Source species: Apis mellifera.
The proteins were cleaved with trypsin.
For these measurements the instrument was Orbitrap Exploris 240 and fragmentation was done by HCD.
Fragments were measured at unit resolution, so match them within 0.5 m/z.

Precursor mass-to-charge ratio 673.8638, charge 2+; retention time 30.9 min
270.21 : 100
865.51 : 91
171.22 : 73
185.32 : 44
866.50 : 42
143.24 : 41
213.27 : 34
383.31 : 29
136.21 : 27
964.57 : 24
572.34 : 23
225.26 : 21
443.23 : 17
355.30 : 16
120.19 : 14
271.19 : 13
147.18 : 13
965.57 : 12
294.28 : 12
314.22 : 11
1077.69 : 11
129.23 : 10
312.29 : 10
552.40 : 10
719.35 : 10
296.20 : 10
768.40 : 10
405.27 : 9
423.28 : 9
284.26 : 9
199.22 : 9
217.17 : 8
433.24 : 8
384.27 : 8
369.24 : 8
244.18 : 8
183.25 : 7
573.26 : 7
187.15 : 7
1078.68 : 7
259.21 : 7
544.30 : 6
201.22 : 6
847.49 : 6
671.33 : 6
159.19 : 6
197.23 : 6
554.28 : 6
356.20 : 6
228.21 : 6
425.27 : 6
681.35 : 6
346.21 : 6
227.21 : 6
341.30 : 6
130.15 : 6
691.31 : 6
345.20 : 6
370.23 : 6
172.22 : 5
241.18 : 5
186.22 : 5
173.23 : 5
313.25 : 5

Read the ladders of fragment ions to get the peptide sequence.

A neutral mass of 1345.713 Da follows from the precursor at m/z 673.8638 with charge 2+.

Reading the y ions from the C-terminus, with water plus a proton (19.018) as the start:
y1 147.18: +128.16 = K/Q
y2 294.28: +147.10 = F
y3 423.28: +129.00 = E
y4 552.40: +129.12 = E
y5 681.35: +128.95 = E
y6 768.40: +87.05 = S
y7 865.51: +97.11 = P
y8 964.57: +99.06 = V
y9 1077.69: +113.12 = L/I
Interval from the last y ion to the full peptide (MH+): 269.03 = a mass that would fit L/I + R

b ions, from the N-terminus, starting at a proton (1.007):
b2 171.22: +170.21 = a mass that would fit A + V, or G + L/I
b3 270.21: +98.99 = V
b4 383.31: +113.10 = L/I

Combined: <170.21>VLVPSEEEF(K/Q). These steps give only the mass of each gap. Each L may be isoleucine.

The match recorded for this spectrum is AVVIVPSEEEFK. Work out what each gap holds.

170.21 = AV (calculated 170.106)
Its calculated mass is 1345.713 Da, and the precursor gives 1345.713.

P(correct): 0.99
Fragment matches: 270.21 [b3]; 865.51 [y7]; 171.22 [b2]; 866.50 [y7 isotope]; 143.24 [a2]; 383.31 [b4]; 964.57 [y8]; 355.30 [a4]; 120.19 [immonium F]; 147.18 [y1]; 965.57 [y8 isotope]; 294.28 [y2]; 1077.69 [y9]; 129.23 [y1-H2O]; 552.40 [y4]; 768.40 [y6]; 405.27 [y3-H2O]; 423.28 [y3]; 433.24 [y7++]; 384.27 [b4 isotope]; 1078.68 [y9 isotope]; 847.49 [y7-H2O]; 681.35 [y5]